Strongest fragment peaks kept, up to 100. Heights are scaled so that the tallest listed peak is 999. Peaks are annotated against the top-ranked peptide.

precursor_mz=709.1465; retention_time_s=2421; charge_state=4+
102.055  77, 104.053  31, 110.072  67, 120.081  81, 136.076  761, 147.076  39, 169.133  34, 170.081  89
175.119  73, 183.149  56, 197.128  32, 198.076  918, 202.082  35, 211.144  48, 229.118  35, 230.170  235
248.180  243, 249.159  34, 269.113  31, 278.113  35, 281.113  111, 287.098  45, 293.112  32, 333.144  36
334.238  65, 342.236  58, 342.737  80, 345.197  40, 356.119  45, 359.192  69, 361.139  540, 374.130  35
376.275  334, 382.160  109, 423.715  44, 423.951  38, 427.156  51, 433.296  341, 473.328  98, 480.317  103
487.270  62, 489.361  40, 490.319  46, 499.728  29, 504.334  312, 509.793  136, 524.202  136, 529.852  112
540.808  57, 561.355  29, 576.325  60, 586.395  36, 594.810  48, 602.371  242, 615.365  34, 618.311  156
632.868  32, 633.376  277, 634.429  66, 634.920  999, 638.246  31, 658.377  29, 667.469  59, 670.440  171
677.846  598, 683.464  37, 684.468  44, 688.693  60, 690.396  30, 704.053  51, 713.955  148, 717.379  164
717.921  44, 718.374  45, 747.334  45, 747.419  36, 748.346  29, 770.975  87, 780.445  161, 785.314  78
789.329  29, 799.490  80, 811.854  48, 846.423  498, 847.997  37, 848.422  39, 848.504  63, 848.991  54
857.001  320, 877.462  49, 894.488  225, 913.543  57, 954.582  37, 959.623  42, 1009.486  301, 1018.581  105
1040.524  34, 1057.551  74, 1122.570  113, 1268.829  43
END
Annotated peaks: 634.920 [y7++]; 136.076 [imm. Y]; 846.423 [b5]; 376.275 [y1]; 1009.486 [b6]; 602.371 [y3]; 230.170 [intact tag]; 670.440 [y8++]; 717.379 [b4]; 618.311 [b3]; 713.955 [y9++]; 1122.570 [b7]; 529.852 [y5++]; 480.317 [y4++]; 770.975 [y10++]; 799.490 [y11++]; 102.055 [imm. E]; 848.504 [y12-NH3++ isotope]; 487.270 [b2]; 667.469 [int(PIVK(tmt))]; 1268.829 [y7]; 959.623 [y4]; 847.997 [y12-NH3++]; 586.395 [y6++]; 104.053 [imm. M]
Assignment: (tmt)-EQMVEYLNGNSAPIVK(tmt)PEK(tmt), probability 99%
PTMs: a TMT 6/10/11-plex tag on the N-terminus, a TMT 6/10/11-plex tag on K16 and a TMT 6/10/11-plex tag on K19 | Precursor error: -3.4 ppm | Cleavages seen: 16 of 18 | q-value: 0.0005 | Neutral mass: 2832.557 Da

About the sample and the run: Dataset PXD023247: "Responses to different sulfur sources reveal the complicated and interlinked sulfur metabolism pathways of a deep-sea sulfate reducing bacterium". Sampled organism(s): Oceanidesulfovibrio marinus. The sample: run type: fraction series; strain: CS1; material: cells. Protein cleavage by trypsin. Instrument used: Q Exactive Plus. Fragmentation used: HCD.